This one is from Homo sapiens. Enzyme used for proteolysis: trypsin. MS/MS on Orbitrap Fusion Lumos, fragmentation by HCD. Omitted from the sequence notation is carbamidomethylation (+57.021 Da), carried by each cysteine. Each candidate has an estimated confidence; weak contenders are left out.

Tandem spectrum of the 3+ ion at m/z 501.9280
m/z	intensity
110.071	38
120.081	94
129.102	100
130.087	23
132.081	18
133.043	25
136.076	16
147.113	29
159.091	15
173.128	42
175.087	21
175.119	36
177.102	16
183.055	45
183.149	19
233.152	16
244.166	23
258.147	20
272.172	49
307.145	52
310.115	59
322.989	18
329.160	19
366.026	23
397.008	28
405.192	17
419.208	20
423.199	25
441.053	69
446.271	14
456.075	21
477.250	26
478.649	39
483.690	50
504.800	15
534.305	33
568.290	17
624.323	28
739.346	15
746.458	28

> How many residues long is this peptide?
13 residues long.

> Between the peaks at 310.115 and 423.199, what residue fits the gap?
gap=113.084; residue=leucine or isoleucine (L/I); residue mass=113.084

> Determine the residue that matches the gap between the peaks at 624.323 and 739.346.
The match is aspartate (D): gap 115.023, residue mass 115.027.

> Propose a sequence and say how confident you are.
DGHIKITDFGLCK
How sure: 0.99
Other candidates: -

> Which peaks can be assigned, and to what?
110.071 → imm. H
120.081 → imm. F
129.102 → y1-H2O+
130.087 → y1-NH3+
133.043 → imm. C(cam)
147.113 → y1+
307.145 → y2+
310.115 → b3+
405.192 → b4-H2O+
423.199 → b4+
477.250 → y4+
624.323 → y5+
739.346 → y6+

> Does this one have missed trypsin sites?
Yes; the enzyme missed 1, after K5.

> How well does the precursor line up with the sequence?
The m/z calculates to 501.9257, so the error is +4.7 ppm.